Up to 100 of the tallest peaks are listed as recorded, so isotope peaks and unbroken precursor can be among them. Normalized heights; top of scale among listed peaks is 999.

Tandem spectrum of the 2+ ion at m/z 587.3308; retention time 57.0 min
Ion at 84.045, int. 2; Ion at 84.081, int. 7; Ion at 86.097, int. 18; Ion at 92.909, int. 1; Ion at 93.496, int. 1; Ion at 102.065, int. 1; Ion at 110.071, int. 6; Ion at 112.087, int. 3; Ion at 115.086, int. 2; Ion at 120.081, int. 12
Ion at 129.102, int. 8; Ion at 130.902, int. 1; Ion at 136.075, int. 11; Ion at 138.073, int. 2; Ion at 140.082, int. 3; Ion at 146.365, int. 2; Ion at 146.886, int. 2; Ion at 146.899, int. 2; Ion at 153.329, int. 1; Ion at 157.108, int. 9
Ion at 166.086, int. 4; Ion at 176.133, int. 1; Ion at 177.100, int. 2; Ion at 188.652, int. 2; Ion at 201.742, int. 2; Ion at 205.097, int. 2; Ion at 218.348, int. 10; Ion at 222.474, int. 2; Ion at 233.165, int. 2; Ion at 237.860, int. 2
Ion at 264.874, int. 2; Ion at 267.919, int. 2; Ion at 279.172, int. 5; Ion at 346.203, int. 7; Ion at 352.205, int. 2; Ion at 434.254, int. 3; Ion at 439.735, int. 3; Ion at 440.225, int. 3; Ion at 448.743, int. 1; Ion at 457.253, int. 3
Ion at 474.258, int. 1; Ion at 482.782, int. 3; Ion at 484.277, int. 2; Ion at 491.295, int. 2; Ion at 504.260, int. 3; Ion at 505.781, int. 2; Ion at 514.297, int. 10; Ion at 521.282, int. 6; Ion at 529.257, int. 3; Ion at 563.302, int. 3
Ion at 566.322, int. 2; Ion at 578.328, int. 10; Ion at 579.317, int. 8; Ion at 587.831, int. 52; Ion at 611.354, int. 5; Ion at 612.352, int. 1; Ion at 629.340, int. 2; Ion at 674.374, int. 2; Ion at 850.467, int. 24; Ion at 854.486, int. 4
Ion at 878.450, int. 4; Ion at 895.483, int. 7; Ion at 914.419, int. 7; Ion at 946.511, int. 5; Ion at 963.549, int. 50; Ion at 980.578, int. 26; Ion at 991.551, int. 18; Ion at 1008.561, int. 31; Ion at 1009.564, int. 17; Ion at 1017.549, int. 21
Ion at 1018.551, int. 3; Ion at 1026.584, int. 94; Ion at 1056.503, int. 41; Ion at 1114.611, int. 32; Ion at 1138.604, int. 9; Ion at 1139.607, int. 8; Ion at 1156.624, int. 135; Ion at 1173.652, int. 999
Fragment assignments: immonium K-NH3 at 84.08, immonium L/I at 86.10, immonium R-NH3 at 112.09, immonium F at 120.08, immonium Y at 136.08, y1 at 166.09, y2 at 279.17, b5^2 at 346.20, b7-NH3^2 at 439.74, b4 at 563.30, p-H2O^2 at 578.33, y5 at 611.35, y5 isotope at 612.35, b5-NH3 at 674.37, y7 at 854.49, b7-NH3 at 878.45, b7 at 895.48, a8 at 980.58, b8-NH3 at 991.55, b8 at 1008.56, b8 isotope at 1009.56, y8 at 1017.55, y8 isotope at 1018.55, p at 1173.65
Assignment: RYSRKGFLF
Confidence: highly likely, 90%
Also possible: none
Elemental formula: C56H84N16O12
Backbone bonds with an ion: 6 of 8
Organism: Homo sapiens

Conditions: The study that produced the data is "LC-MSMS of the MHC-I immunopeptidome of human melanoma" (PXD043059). This one is from Homo sapiens. Sample conditions: extract: MHC class I immunoprecipitated peptides. Digestion: none; peptides measured without protease treatment. The spectra were recorded on orbitrap.